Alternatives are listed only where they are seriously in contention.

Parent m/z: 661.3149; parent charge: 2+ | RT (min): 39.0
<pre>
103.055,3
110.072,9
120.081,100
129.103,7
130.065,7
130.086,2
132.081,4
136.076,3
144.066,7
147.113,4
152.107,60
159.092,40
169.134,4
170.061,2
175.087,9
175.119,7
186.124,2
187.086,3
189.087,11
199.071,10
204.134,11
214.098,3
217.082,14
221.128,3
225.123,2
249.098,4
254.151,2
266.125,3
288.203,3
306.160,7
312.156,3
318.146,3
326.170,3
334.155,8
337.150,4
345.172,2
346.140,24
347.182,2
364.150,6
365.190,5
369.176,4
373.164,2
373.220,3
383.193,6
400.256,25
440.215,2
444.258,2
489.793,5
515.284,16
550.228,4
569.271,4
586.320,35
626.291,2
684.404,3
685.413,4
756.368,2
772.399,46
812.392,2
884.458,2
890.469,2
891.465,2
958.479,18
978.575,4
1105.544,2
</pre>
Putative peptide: DTFWWADK[Crotonyl]GK, probability 0.99
Formula: C64H84N14O17
Monoisotopic mass: 1320.6139 Da
Explained intensity: 69%
Bonds covered: 8 of 9
Protein: Phosphoenolpyruvate carboxykinase (ATP) (pckA, Q8X733)
Residues whose order the peaks leave open: D1-T2
Peaks accounted for: imm F (120.08); y6 (772.40); imm W (159.09); y5 (586.32); y3 (400.26); b3-18 (346.14); y7 (958.48); y4 (515.28); b2 (217.08); y2 (204.13); a2 (189.09); b2-18 (199.07); int(FW) (334.16); int(FW-28) (306.16); y1-18 (129.10); b3 (364.15); int(ADK[Crotonyl]) (383.19); b4 (550.23); int(WADK[Crotonyl]) (569.27); int(DK[Crotonyl]G) (369.18); y1 (147.11); int(DK[Crotonyl]) (312.16); int(K[Crotonyl]G) (254.15); int(WW) (373.16); y8 (1105.54); y2-18 (186.12); int(WW-28) (345.17); int(ADK[Crotonyl]G) (440.22); y1-17 (130.09)

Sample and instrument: This one is from Escherichia coli. Cleavage enzyme: trypsin. Instrument: Q Exactive, HCD.